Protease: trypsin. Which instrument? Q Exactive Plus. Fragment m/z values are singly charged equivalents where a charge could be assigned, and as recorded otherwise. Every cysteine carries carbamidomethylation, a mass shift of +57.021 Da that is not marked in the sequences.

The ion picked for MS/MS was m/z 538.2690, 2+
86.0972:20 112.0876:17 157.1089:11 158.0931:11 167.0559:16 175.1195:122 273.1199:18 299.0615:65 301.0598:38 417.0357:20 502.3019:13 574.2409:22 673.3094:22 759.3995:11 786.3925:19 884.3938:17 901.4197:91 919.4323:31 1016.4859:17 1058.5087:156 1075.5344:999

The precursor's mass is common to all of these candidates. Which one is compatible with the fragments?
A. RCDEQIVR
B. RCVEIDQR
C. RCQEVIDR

RCQEVIDR, candidate C. Tally of matched b and y ions: 4 for A, 4 for B and 8 for C.

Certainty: very high
Fragment assignments:
86.0972 → L/I immonium
112.0876 → R-17 immonium
157.1089 → y1-18
158.0931 → y1-17
175.1195 → y1
273.1199 → y2-17
502.3019 → y4
574.2409 → b4
673.3094 → b5
759.3995 → y6
786.3925 → b6
884.3938 → b7-17
901.4197 → b7
919.4323 → y7
1075.5344 → prec